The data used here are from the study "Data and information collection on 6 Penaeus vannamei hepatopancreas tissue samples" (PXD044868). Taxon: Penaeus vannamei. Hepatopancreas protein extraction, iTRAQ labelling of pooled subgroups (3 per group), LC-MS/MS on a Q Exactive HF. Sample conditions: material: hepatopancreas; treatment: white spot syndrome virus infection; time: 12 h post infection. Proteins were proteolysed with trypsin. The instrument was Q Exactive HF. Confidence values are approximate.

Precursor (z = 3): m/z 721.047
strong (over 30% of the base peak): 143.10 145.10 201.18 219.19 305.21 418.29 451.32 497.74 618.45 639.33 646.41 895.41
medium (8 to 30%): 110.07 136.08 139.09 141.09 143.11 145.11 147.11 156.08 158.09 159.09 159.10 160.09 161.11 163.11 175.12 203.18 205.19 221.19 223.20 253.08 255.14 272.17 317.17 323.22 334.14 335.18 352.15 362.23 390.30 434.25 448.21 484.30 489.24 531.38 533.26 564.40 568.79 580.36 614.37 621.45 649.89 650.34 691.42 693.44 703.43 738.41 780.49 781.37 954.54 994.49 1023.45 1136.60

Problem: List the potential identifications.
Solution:
- (itraq8)-ESEMNVAAASSSLEK(itraq8) (99%)

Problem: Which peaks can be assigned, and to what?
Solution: 451.32 (y1); 580.36 (y2); 693.44 (y3); 780.49 (y4); 954.54 (y6); 434.25 (b1); 650.34 (b3); 781.37 (b4); 895.41 (b5); 994.49 (b6)

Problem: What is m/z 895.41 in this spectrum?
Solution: The annotation at m/z 895.41 is b5, which stands for the first 5 residues (ESEMN), charge 1+.

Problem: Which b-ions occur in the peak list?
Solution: b1, b3, b4, b5 and b6.

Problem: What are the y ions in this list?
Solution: y1, y2, y3, y4 and y6.